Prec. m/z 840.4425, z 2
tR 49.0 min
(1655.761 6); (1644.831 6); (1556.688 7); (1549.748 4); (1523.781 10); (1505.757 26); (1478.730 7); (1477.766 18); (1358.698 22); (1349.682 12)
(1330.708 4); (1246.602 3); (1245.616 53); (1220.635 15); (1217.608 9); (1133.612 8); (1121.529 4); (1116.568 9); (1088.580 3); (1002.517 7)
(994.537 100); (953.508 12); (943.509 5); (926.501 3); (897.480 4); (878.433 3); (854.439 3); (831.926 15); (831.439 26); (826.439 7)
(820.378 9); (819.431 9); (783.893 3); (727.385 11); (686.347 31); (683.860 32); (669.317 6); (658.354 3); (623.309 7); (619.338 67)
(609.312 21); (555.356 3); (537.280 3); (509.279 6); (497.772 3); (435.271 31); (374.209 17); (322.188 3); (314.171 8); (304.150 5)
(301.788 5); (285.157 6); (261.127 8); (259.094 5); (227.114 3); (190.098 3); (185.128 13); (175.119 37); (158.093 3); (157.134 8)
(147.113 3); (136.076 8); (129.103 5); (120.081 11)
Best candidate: IAEESRPAVYEIFR
Estimated probability: 99%
Also possible: none found
Modifications: none
Molecular formula: C76H118N20O23
Error: +1.5 ppm
Matched intensity: 79%
Bond coverage: 12 of 13
Source protein: Importin N-terminal domain-containing protein (SMACR_04965, A0A8S8ZZS3)
Location: 576-589
Protein's organism: Sordaria macrospora
Observed mass: 1678.870 Da
Stretches of unproven order: S5-R6
Annotation:
120.081	immonium F
136.076	immonium Y
157.134	a2
158.093	y1-NH3
175.119	y1
185.128	b2
259.094	int EE
314.171	b3
322.188	y2
435.271	y3
497.772	y8++
619.338	y10++
623.309	b11++
658.354	a6
669.317	b6-NH3
683.860	y11++
686.347	b6
727.385	y5
783.893	y13++
826.439	y6
831.439	prec-H2O++
831.926	prec-NH3++
854.439	b8
897.480	y7
953.508	b9
994.537	y8
1088.580	a10
1116.568	b10
1133.612	y9-NH3
1220.635	y10-NH3
1245.616	b11
1330.708	a12
1349.682	y11-NH3
1358.698	b12
1477.766	a13
1478.730	y12-NH3
1505.757	b13

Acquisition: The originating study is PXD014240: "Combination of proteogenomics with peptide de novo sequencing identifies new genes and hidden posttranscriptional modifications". The specimen is from Sordaria macrospora. Recorded for this sample: strain: R19027 (wild type); genotype: wild type; genome: PRJNA391581; material: mycelium; time: 7 days; medium: BMM liquid medium; method: trypsin digestion, pH 8. The protein sample was treated with trypsin for digestion.